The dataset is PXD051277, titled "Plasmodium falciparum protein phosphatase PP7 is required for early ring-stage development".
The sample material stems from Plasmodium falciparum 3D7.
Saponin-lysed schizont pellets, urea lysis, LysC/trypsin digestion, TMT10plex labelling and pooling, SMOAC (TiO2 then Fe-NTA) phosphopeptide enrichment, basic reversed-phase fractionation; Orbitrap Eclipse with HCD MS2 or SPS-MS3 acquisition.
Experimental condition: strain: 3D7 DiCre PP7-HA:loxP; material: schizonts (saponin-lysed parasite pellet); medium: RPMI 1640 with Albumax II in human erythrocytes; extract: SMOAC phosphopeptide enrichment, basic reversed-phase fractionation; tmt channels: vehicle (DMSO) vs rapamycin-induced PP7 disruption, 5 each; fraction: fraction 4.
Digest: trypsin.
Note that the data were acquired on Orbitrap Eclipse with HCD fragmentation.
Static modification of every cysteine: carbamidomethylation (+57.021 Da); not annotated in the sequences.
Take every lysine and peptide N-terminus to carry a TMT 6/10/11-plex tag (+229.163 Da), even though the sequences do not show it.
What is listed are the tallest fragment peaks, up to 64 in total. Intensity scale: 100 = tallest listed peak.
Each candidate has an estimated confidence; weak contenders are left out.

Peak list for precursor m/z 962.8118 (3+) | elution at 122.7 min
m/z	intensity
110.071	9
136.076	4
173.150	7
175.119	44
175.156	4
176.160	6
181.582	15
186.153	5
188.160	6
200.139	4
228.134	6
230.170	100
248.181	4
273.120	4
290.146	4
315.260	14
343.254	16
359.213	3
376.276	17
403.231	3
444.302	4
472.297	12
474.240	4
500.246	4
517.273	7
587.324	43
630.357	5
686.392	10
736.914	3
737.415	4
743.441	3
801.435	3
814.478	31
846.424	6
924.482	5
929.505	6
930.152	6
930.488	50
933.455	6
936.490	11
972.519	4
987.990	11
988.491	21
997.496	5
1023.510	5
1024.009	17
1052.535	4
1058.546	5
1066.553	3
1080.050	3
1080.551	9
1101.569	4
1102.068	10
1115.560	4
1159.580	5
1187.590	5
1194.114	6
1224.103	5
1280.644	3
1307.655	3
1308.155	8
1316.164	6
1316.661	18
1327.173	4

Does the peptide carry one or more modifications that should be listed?
Yes. On the peptide: phosphorylation on S8.

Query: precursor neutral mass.
Neutral mass: 2885.414 Da; formula: (m/z − 1.00728) × 3.

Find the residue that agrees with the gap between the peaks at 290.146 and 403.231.
Gap: 113.085 | Match: leucine or isoleucine (L/I) | Residue mass: 113.084

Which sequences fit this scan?
IEDVCSLS[Phospho]KEEEDALINIDR (fairly confident); alternatively IEDVCS[Phospho]LSKEEEDALINIDR (doubtful)
These differ only in where the modification sits.

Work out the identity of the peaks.
175.119 y1, 200.139 internal IN-CO, 228.134 internal IN, 230.170 whole tag, 273.120 y2-NH3, 290.146 y2, 315.260 a1, 343.254 b1, 403.231 y3, 444.302 a2, 472.297 b2, 500.246 y4-NH3, 517.273 y4, 587.324 b3, 630.357 y5, 686.392 b4, 736.914 b9-H3PO4++, 737.415 b9-H3PO4++ isotope, 743.441 y6, 801.435 b10-H3PO4++, 814.478 y7, 846.424 b5, 929.505 y8, 930.152 precursor-H3PO4+++, 933.455 b6, 987.990 b13-H3PO4++, 988.491 b13-H3PO4++ isotope, 1023.510 b14-H3PO4++, 1058.546 y9, 1080.050 b15-H3PO4++, 1101.569 y17-H3PO4++, 1115.560 b8-H3PO4, 1187.590 y10

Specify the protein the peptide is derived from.
Uncharacterized protein (PF3D7_0606000, C6KSQ8), residues 730 to 749.